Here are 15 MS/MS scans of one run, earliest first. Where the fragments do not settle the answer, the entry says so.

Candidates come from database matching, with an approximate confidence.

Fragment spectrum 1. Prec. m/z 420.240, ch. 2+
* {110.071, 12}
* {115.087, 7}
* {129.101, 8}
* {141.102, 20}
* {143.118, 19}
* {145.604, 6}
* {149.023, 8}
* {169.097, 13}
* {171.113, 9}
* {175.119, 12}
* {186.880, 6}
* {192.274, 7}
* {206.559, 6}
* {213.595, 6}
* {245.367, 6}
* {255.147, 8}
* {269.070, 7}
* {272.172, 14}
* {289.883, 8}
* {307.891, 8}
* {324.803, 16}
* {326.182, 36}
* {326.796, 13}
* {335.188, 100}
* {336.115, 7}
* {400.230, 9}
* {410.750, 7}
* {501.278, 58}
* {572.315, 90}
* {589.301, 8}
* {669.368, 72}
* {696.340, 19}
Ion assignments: y6^2+ 335.188 | y5 572.315 | y6 669.368 | y4 501.278 | y6-18^2+ 326.182 | internal AP-28 141.102 | a2 143.118 | y2 272.172 | internal AP 169.097 | y1 175.119 | y3 400.230 | b2 171.113 | y2-17 255.147
Ranked matches:
- VAPATQPR (0.99)
Molecular formula: C36H62N12O11
Theoretical neutral mass: 838.4661 Da
Cleavages seen: 6 of 7
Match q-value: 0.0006
Order taken from the database: V1-A2

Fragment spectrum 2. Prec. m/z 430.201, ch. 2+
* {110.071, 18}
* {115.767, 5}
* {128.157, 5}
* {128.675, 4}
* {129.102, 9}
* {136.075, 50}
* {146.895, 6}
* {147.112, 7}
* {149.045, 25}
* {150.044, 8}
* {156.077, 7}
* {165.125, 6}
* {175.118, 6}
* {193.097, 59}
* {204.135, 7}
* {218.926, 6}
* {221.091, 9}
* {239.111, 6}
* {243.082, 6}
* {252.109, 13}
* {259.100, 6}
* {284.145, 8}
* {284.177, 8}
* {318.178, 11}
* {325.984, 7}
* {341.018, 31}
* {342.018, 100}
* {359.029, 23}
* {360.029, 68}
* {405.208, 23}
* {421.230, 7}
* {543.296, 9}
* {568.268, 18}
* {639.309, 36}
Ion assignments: a2 193.097 | Y immonium 136.075 | y7 639.309 | y5 405.208 | y6 568.268 | y4 318.178 | y1-18 129.102 | b2 221.091 | y2 204.135 | y1 147.112
Ranked matches:
- GYAYSGGGK (0.99)
Molecular formula: C38H54N10O13
Theoretical neutral mass: 858.3872 Da
Cleavages seen: 6 of 8
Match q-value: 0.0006
Order taken from the database: G1-Y2

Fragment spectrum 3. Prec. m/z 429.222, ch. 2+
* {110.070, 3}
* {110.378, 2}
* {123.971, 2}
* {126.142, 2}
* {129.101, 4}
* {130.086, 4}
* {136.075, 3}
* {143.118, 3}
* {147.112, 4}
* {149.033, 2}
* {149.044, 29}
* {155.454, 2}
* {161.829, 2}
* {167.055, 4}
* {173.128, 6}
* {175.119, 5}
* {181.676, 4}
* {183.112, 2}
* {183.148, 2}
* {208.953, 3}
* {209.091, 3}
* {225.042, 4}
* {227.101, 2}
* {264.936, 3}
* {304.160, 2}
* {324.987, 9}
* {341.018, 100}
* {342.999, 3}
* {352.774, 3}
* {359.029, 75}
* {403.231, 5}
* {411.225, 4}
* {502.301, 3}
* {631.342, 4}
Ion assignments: y1 175.119 | y3 403.231 | y5 631.342 | y4 502.301 | b2-18 209.091 | y2 304.160 | b2 227.101
Ranked matches:
- EPEVVER (0.90)
Molecular formula: C36H60N10O14
Theoretical neutral mass: 856.4290 Da
Cleavages seen: 5 of 6
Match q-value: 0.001
Order taken from the database: E1-P2

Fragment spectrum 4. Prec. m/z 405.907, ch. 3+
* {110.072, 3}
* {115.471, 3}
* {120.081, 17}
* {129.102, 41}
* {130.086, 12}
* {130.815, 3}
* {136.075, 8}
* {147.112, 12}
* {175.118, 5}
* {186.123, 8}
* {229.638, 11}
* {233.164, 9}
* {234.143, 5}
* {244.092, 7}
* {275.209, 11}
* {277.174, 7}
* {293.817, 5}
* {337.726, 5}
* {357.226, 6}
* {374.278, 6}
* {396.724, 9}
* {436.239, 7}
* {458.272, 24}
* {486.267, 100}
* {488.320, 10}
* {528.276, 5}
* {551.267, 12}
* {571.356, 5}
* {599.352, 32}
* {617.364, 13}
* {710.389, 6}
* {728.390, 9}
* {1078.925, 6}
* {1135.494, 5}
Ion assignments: b4 486.267 | y1-18 129.102 | b5 599.352 | a4 458.272 | y5 617.364 | y1-17 130.086 | y1 147.112 | y2 275.209 | y4 488.320 | b6 728.390 | internal EN 244.092 | b3 357.226 | b6-18 710.389 | y3 374.278 | a5 571.356
Ranked matches:
- IRSEIENVKK (0.99)
Molecular formula: C52H94N16O17
Theoretical neutral mass: 1214.6983 Da
Cleavages seen: 7 of 9
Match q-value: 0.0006
Order taken from the database: I1-S3

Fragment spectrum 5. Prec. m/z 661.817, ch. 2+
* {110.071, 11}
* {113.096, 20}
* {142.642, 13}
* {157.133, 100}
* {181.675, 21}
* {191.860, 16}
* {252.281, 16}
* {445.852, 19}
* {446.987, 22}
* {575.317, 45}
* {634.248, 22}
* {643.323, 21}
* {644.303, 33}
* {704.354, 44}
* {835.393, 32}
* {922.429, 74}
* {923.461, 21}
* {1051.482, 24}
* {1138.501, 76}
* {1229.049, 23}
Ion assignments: a2 157.133 | y12 1138.501 | y10 922.429 | y7 575.317 | y8 704.354 | y9 835.393 | y11 1051.482
Ranked matches:
- AISESMEGSGAGVK (0.90)
Molecular formula: C53H91N15O22S
Theoretical neutral mass: 1321.6184 Da
Cleavages seen: 6 of 13
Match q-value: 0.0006
Order taken from the database: A1-I2, G8-K14

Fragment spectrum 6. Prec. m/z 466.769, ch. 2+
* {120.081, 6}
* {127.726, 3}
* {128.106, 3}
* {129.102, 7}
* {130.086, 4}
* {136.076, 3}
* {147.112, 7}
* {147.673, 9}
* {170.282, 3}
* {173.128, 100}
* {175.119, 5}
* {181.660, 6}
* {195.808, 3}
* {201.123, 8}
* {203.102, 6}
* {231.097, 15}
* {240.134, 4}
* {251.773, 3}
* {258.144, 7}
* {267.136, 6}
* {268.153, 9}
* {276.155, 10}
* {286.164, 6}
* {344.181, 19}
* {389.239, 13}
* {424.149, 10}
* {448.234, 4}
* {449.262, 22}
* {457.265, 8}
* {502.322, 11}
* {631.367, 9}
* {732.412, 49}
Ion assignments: a2 173.128 | y6 732.412 | internal ITE 344.181 | internal TE 231.097 | y3 389.239 | y4 502.322 | y2 276.155 | y5 631.367 | internal ITEI 457.265 | b2 201.123 | y1-18 129.102 | y2-18 258.144 | y1 147.112 | internal TE-28 203.102 | y1-17 130.086
Ranked matches:
- SITEIIEK (0.99)
Molecular formula: C41H73N9O15
Theoretical neutral mass: 931.5226 Da
Cleavages seen: 6 of 7
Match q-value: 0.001
Order taken from the database: S1-I2

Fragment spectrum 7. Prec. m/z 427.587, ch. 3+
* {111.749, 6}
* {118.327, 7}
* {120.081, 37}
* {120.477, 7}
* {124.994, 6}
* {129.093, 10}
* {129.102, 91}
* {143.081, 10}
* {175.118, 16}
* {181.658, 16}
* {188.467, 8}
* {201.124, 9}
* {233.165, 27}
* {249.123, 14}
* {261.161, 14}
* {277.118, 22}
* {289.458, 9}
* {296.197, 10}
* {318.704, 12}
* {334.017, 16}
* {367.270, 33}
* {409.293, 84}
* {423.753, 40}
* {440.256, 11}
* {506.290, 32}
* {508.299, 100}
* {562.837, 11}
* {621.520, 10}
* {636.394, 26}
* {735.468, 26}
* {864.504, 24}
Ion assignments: y4 508.299 | a2 129.102 | y7-18^2+ 423.753 | F immonium 120.081 | y8^2+ 506.290 | internal LF-28 233.165 | y5 636.394 | y6 735.468 | y7 864.504 | internal FE 277.118 | y1 175.118 | internal FE-28 249.123 | internal LF 261.161 | y5^2+ 318.704 | y9^2+ 562.837
Ranked matches:
- GVLFEVKPHVR (0.99)
Molecular formula: C60H97N17O14
Theoretical neutral mass: 1279.7401 Da
Cleavages seen: 7 of 10
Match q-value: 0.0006
Order taken from the database: G1-V2, P8-V10

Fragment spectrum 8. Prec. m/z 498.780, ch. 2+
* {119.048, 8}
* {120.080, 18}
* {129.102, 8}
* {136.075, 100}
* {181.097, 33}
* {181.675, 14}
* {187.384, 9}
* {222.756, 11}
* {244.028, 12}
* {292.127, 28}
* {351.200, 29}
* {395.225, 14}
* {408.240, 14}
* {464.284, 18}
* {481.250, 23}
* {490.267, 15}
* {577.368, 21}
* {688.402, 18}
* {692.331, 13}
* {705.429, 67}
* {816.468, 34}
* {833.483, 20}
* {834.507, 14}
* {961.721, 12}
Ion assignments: Y immonium 136.075 | y6 705.429 | y3 351.200 | b2 292.127 | y5 577.368 | y7 833.483 | F immonium 120.080 | y4 464.284 | y6-17 688.402 | parent-17^2+ 490.267 | y1-18 129.102
Ranked matches:
- YQQLLGFK (0.99)
Molecular formula: C48H73N11O12
Theoretical neutral mass: 995.5440 Da
Cleavages seen: 5 of 7
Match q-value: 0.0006
Order taken from the database: G6-K8

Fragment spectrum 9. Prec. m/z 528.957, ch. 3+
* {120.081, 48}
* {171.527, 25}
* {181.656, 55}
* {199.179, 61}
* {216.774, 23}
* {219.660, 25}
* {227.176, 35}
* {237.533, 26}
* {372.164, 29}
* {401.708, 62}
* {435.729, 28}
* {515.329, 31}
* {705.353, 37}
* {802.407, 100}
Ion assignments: y7 802.407 | y7^2+ 401.708 | a2 199.179 | y6 705.353 | b2 227.176
Ranked matches:
- LLEVLNTPSESVQR (0.60)

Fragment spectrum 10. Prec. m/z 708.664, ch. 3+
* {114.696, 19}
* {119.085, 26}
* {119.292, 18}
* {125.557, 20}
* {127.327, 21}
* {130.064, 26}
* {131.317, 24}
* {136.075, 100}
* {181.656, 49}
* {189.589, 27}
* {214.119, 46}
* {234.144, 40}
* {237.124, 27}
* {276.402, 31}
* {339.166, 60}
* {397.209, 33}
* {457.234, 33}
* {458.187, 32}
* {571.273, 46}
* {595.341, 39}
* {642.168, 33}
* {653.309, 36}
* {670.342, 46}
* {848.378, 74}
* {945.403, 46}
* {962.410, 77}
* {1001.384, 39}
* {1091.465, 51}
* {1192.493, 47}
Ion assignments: Y immonium 136.075 | y8 962.410 | y7 848.378 | y9 1091.465 | y10 1192.493 | y8-17 945.403 | b6 670.342 | b2 214.119 | y2 234.144 | b6-17 653.309 | y3 397.209 | internal NVDE 458.187
Ranked matches:
- VNVDEIVYTENSNSYYSK (0.90)
Molecular formula: C93H138N22O35
Theoretical neutral mass: 2122.9695 Da
Cleavages seen: 8 of 17
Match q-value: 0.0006
Order taken from the database: V1-N2, V3-I6, V7-Y8, S12-Y15, S17-K18

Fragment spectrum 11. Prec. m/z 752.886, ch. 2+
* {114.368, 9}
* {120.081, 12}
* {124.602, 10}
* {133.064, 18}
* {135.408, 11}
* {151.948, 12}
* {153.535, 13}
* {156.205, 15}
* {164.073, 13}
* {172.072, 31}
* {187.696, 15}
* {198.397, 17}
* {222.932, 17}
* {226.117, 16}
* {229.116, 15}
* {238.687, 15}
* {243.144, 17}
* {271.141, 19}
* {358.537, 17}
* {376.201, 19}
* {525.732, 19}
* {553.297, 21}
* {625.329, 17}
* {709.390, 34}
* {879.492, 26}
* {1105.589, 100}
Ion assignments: y10 1105.589 | y6 709.390 | b2 172.072 | y8 879.492 | y10^2+ 553.297 | b3 271.141 | a3 243.144 | F immonium 120.081
Ranked matches:
- GNVEPEAVFQTVSK (0.90)
Molecular formula: C66H105N17O23
Theoretical neutral mass: 1503.7569 Da
Cleavages seen: 5 of 13
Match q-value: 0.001
Order taken from the database: G1-N2, P5-E6, A7-V8, F9-K14

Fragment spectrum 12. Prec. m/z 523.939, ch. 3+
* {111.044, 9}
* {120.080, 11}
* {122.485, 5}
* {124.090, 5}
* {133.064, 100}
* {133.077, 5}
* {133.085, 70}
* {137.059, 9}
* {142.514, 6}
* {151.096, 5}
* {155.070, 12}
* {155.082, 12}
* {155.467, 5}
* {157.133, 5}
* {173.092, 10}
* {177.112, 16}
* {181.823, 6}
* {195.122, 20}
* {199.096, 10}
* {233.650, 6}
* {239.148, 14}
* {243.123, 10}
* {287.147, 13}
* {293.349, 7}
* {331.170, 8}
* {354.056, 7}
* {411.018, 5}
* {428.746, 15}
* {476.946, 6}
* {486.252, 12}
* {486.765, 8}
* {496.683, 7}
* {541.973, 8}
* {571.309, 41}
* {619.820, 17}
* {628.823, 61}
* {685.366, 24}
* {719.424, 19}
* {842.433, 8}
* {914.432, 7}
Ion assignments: y11^2+ 628.823 | y10^2+ 571.309 | y12^2+ 685.366 | y6 719.424 | y11-18^2+ 619.820 | y7^2+ 428.746 | y8^2+ 486.252 | F immonium 120.080 | a2 173.092
Ranked matches:
- EALDGLDHFQIVGR (0.90)
Molecular formula: C69H108N20O22
Theoretical neutral mass: 1568.7947 Da
Cleavages seen: 6 of 13
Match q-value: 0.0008
Order taken from the database: E1-A2, G5-L6, F9-R14

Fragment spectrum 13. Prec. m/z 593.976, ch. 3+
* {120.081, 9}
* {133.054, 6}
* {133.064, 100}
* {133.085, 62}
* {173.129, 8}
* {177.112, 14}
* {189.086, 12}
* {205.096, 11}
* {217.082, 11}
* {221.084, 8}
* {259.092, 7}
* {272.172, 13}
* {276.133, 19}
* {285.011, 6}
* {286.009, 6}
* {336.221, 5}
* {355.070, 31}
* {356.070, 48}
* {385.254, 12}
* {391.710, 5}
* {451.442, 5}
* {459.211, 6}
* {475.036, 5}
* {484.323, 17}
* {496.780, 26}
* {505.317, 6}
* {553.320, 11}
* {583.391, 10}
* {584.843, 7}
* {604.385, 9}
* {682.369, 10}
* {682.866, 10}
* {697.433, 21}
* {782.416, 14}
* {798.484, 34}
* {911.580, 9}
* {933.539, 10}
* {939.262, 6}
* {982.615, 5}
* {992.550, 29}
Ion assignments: y8 992.550 | y8^2+ 496.780 | y6 782.416 | a2 189.086 | y9^2+ 553.320 | b2 217.082 | y11^2+ 13C 682.866 | y11^2+ 682.369 | y6^2+ 391.710
Ranked matches:
- SESLEEIPIHDELIR (0.90)
Molecular formula: C77H126N20O28
Theoretical neutral mass: 1778.9050 Da
Cleavages seen: 5 of 14
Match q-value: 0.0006
Order taken from the database: S1-E2, S3-L4, P8-I9, H10-R15

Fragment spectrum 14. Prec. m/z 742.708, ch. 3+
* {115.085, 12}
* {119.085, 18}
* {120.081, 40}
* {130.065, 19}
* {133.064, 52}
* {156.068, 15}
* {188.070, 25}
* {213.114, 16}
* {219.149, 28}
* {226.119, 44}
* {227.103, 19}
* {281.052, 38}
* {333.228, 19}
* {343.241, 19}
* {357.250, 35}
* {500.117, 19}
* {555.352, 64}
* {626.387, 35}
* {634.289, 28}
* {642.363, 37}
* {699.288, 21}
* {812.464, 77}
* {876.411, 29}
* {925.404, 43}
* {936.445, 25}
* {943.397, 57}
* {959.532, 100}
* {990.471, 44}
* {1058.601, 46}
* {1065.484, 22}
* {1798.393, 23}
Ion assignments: y8 959.532 | y7 812.464 | y5 555.352 | b8 943.397 | y9 1058.601 | internal PQ 226.119 | F immonium 120.081 | y11^2+ 642.363 | y3 357.250 | y6 626.387 | b11^2+ 634.289 | b6-18 699.288 | internal EP 227.103
Ranked matches:
- EDSQKEPEPQVFWAPTPLK (0.90)
Molecular formula: C102H152N24O32
Theoretical neutral mass: 2225.1004 Da
Cleavages seen: 7 of 18
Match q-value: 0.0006
Order taken from the database: E1-E8, P9-Q10, P15-T16, P17-K19

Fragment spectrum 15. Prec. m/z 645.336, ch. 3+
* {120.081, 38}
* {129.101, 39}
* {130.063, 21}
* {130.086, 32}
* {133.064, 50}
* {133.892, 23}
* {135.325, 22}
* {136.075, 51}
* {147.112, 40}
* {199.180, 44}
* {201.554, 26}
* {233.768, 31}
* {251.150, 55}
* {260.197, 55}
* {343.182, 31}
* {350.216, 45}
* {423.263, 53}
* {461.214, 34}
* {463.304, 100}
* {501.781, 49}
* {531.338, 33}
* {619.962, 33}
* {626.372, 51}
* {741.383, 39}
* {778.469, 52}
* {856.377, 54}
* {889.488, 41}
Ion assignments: b4 463.304 | y2 260.197 | b2 251.150 | y3 423.263 | y6 778.469 | b5 626.372 | Y immonium 136.075 | b3 350.216 | y7-17 889.488 | y1 147.112 | b6 741.383 | y1-18 129.101 | y1-17 130.086
Ranked matches:
- HLVIYDDGDQEILYLK (0.99)
Molecular formula: C89H136N20O28
Theoretical neutral mass: 1932.9833 Da
Cleavages seen: 9 of 15
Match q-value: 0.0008
Order taken from the database: H1-L2, D7-Q10, E11-L13

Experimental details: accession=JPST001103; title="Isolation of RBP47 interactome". The sample was sourced from Arabidopsis thaliana. Experimental condition: material: leaf; extract: anti-GFP immunoprecipitate, on-bead tryptic digest. Digestion enzyme: trypsin. Which instrument? LTQ Orbitrap.